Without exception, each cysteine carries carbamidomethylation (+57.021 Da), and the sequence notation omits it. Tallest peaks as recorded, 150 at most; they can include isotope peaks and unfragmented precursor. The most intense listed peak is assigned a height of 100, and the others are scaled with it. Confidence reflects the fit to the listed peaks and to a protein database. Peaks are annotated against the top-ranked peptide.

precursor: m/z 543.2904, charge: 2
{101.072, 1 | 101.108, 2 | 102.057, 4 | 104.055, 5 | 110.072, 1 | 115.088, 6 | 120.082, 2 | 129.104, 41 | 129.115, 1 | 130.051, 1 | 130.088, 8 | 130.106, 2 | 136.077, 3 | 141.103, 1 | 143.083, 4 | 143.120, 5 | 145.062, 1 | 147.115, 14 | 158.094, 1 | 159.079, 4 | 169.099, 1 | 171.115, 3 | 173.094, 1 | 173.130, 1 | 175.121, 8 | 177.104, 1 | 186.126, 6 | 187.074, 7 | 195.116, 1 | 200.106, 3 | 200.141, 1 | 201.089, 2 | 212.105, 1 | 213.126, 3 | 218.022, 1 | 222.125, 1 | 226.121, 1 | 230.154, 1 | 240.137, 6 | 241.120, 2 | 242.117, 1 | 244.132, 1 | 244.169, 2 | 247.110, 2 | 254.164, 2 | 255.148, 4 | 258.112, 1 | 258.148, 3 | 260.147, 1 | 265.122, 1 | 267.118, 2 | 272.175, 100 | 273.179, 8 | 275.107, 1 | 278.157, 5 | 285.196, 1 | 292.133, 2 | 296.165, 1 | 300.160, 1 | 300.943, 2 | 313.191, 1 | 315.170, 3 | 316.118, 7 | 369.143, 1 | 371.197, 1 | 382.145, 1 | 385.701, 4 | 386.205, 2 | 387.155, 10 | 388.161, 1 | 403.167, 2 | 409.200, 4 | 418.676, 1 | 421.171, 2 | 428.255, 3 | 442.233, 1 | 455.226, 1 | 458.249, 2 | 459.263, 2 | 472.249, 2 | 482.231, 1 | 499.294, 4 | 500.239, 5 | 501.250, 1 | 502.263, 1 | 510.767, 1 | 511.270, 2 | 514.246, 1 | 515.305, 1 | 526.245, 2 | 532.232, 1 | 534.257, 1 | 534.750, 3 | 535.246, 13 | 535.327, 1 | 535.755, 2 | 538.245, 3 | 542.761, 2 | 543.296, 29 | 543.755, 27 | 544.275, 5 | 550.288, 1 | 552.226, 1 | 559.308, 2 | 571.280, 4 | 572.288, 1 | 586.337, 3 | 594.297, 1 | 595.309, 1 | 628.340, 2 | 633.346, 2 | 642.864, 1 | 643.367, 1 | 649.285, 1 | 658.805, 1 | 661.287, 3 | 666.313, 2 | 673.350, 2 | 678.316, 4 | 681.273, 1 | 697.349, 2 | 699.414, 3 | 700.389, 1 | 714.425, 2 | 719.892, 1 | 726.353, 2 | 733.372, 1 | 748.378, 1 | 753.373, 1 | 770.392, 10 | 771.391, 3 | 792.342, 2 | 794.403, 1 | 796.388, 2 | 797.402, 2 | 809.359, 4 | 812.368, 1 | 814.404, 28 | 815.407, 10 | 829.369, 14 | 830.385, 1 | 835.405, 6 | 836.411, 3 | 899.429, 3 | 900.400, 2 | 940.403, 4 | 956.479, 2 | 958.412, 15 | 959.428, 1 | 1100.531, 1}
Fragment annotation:
175.121  y_1 +R
272.175  y_2 +P
515.305  y_4 +KD
586.337  y_5 +A
187.074  b_2 +DA
316.118  b_3 +E
387.155  b_4 +A
500.239  b_5 +L
571.280  b_6 +A
814.404  b_8 +KD
158.094  y_1-NH3
254.164  y_2-H2O
255.148  y_2-NH3
369.143  b_4-H2O
482.231  b_5-H2O
796.388  b_8-H2O
159.079  a_2
472.249  a_5
315.170  internal-AKD
428.255  internal-LAKD
101.108  immonium K
102.057  immonium E
129.115  immonium R
273.179  y_2 isotope
388.161  b_4 isotope
572.288  b_6 isotope
815.407  b_8 isotope
Peptide call: DAEALAKDPR
Confidence: almost certain, 99%
Mods: none | Formula: C45H76N14O17 | Monoisotopic mass: 1084.5513 Da | Intensity explained: 36% | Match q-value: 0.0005 | Organism: Carnobacterium maltaromaticum | Neutral mass: 1084.566 Da

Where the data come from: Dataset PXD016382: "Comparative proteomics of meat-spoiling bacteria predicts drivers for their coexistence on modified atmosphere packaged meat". Sample details: material: bacterial cells; medium: meat simulation medium; time: exponential growth phase. Proteolysis was carried out with trypsin. Acquired on Q Exactive HF-X with HCD.